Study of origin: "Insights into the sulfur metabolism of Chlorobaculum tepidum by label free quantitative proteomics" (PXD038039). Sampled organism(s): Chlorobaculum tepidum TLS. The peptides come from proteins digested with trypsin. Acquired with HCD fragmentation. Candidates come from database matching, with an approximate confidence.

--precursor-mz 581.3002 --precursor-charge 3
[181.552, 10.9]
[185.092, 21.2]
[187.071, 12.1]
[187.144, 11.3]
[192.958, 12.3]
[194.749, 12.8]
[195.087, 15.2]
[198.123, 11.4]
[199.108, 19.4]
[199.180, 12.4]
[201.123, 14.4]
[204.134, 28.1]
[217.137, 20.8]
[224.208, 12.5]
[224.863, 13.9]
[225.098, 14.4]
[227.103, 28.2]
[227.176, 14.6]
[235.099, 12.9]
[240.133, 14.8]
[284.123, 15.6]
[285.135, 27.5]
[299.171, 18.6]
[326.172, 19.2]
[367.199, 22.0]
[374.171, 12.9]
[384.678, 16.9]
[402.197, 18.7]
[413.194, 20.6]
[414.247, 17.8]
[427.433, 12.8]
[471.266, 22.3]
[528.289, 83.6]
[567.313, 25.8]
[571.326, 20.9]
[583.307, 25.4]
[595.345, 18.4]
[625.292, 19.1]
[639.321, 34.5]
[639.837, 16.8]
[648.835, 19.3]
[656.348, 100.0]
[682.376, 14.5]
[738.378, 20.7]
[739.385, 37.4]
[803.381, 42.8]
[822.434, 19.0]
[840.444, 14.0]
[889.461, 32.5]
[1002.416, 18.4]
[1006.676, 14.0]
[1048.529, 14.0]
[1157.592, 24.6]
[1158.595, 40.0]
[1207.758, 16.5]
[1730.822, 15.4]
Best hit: SPEGVLVGTVM[+15.9949]QGGPAAR (secure)
Modified residues: oxidation on M11; Molecular formula: C73H124N22O25S; Error: -2.4 ppm; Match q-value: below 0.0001; Protein: Serine protease (CT1447, Q8KCH4); Protein positions: 324-341; Species: Chlorobaculum tepidum
Explained peaks:
[181.552, 10.9] = ?
[185.092, 21.2] = b2
[187.071, 12.1] = ?
[187.144, 11.3] = ?
[192.958, 12.3] = ?
[194.749, 12.8] = ?
[195.087, 15.2] = ?
[198.123, 11.4] = ?
[199.108, 19.4] = ?
[199.180, 12.4] = ?
[201.123, 14.4] = ?
[204.134, 28.1] = ?
[217.137, 20.8] = ?
[224.208, 12.5] = ?
[224.863, 13.9] = ?
[225.098, 14.4] = ?
[227.103, 28.2] = ?
[227.176, 14.6] = ?
[235.099, 12.9] = ?
[240.133, 14.8] = int PAA
[284.123, 15.6] = int PEG
[285.135, 27.5] = ?
[299.171, 18.6] = ?
[326.172, 19.2] = ?
[367.199, 22.0] = ?
[374.171, 12.9] = ?
[384.678, 16.9] = ?
[402.197, 18.7] = y8++
[413.194, 20.6] = ?
[414.247, 17.8] = y4
[427.433, 12.8] = ?
[471.266, 22.3] = y5
[528.289, 83.6] = y6
[567.313, 25.8] = ?
[571.326, 20.9] = ?
[583.307, 25.4] = b6
[595.345, 18.4] = int PEGVLV
[625.292, 19.1] = ?
[639.321, 34.5] = y7-NH3
[639.837, 16.8] = ?
[648.835, 19.3] = ?
[656.348, 100.0] = y7
[682.376, 14.5] = b7
[738.378, 20.7] = ?
[739.385, 37.4] = y8-CH4SO
[803.381, 42.8] = y8
[822.434, 19.0] = b9-H2O
[840.444, 14.0] = b9
[889.461, 32.5] = ?
[1002.416, 18.4] = ?
[1006.676, 14.0] = ?
[1048.529, 14.0] = ?
[1157.592, 24.6] = ?
[1158.595, 40.0] = ?
[1207.758, 16.5] = ?
[1730.822, 15.4] = ?